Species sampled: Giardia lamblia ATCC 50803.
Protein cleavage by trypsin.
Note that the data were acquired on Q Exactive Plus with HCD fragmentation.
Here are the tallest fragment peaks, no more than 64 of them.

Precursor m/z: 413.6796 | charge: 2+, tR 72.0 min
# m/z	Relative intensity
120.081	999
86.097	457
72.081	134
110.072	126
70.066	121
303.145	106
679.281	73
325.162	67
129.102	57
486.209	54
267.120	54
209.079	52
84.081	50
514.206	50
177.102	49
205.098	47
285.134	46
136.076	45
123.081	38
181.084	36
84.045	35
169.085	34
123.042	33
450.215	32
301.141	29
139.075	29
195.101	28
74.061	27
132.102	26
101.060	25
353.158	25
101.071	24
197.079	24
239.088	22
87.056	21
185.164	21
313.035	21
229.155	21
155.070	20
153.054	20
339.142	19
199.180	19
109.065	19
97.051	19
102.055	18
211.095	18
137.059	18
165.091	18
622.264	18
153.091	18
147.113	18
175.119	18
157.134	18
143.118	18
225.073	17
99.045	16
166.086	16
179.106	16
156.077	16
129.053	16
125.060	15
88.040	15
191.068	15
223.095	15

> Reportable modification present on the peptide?
The answer is no.

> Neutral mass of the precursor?
825.345 Da = 2 × (m/z − 1.00728).

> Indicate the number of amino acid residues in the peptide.
The peptide is 7 residues long.

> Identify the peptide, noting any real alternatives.
1. FGGDFHF	high, 95%

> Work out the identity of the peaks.
- 88.040: D immonium
- 110.072: H immonium
- 120.081: F immonium
- 166.086: y(1)
- 177.102: a(2)
- 205.098: b(2)
- 285.134: y(2)-18
- 303.145: y(2)
- 450.215: y(3)
- 622.264: y(5)
- 679.281: y(6)